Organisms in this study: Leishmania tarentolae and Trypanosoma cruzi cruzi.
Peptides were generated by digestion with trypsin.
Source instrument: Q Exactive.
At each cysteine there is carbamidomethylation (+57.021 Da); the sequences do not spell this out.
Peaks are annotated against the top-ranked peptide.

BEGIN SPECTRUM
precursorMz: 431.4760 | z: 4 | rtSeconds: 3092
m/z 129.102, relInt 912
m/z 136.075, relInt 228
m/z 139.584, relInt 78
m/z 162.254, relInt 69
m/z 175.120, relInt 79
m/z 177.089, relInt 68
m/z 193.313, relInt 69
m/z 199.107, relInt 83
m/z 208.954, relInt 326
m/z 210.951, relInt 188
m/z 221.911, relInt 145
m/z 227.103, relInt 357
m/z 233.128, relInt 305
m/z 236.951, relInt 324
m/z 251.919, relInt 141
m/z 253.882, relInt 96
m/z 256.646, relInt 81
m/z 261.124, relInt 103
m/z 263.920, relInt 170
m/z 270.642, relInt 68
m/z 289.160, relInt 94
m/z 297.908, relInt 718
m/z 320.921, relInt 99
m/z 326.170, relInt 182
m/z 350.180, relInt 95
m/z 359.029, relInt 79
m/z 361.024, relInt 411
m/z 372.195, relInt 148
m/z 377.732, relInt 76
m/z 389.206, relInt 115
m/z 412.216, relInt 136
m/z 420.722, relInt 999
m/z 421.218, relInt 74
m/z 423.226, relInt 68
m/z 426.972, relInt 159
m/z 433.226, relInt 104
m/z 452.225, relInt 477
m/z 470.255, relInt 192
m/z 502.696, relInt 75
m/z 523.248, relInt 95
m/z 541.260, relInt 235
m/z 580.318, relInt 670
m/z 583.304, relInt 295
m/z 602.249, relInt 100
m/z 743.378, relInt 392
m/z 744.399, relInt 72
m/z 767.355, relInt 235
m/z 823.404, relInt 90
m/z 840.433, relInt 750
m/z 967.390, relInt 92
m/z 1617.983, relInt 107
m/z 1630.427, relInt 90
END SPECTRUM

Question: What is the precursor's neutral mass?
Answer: A neutral mass of 1721.875 Da follows from (m/z − 1.00728) × 4.

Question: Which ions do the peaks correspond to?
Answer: 175.120 y_1 +R, 289.160 y_2 +N, 452.225 y_3 +Y, 580.318 y_4 +K, 743.378 y_5 +Y, 372.195 y_5(2+), 840.433 y_6 +P, 420.722 y_6(2+), 470.255 y_7(2+) +V, 583.304 y_9(2+) +PE, 389.206 y_9(3+), 823.404 y_6-NH3, 412.216 b_4-NH3, 541.260 b_5-NH3, 270.642 b_5-H2O(2+), 767.355 b_7-NH3, 433.226 b_8-H2O(2+), 426.972 parent-H2O(4+), 199.107 int EP-CO, 227.103 int EP, 233.128 int PY-CO, 261.124 int PY, 326.170 int PEV, 423.226 int PEVP, 136.075 immonium Y

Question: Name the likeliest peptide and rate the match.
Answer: QAKTEPEVPYKYNR
ID confidence: 0.99